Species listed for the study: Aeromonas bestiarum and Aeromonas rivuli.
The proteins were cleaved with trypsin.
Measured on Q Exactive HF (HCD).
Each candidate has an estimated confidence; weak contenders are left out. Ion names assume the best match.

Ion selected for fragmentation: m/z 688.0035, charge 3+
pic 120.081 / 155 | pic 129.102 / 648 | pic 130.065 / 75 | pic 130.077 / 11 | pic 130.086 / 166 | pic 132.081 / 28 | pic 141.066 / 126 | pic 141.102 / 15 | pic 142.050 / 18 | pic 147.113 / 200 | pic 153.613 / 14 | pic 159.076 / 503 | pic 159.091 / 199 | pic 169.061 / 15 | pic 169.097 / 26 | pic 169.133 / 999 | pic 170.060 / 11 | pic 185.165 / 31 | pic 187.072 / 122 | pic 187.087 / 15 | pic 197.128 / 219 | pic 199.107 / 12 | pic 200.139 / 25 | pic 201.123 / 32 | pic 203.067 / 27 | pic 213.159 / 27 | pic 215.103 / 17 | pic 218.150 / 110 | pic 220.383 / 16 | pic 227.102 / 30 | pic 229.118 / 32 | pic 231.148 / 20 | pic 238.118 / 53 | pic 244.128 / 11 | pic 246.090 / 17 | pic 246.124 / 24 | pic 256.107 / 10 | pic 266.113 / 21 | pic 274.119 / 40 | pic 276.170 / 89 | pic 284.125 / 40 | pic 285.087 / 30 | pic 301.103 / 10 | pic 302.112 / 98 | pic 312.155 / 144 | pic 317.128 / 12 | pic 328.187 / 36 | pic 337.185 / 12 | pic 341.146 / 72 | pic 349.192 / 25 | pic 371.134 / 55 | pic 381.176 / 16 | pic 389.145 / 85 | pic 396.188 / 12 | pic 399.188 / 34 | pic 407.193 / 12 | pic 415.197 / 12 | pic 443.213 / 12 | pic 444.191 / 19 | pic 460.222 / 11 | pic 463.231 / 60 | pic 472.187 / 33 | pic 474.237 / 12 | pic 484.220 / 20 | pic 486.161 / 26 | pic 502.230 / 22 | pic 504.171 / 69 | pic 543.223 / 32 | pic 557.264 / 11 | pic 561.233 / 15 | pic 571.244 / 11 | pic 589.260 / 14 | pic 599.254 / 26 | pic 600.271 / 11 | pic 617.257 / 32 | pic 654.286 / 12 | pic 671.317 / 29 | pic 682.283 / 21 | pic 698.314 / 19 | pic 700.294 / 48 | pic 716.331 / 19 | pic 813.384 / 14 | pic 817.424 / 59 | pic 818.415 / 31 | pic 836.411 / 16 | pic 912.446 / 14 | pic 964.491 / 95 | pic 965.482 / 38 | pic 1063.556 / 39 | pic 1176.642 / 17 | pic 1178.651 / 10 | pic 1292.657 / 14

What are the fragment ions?
y1 +K	147.113
y2 +A	218.150
y3 +M	349.192
y4 +N	463.231
y7 +KPE	817.424
y8 +F	964.491
y9 +V	1063.556
y10 +L	1176.642
b2 +DA	187.072
b3 +P	284.125
y1-H2O	129.102
y1-NH3	130.086
y2-H2O	200.139
y2-NH3	201.123
y6-H2O	671.317
y8-NH3^2	474.237
y17-NH3^2	965.482
b2-H2O	169.061
b3-H2O	266.113
a2	159.076
int(PVD)	312.155
int(NMA)	317.128
int(DLV)	328.187
int(PEN)	341.146
int(DSW-H2O)	371.134
int(DSW)	389.145
int(PVDS)	399.188
int(WDL)	415.197
int(PENM)	472.187
int(SWDL)	502.230
int(DSWD)	504.171
int(PENMA)	543.223
int(PVDSWD)	700.294
imm F	120.081
imm W	159.091

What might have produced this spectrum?
DAPVDSWDLVFKPENMAK
Conf.: 99%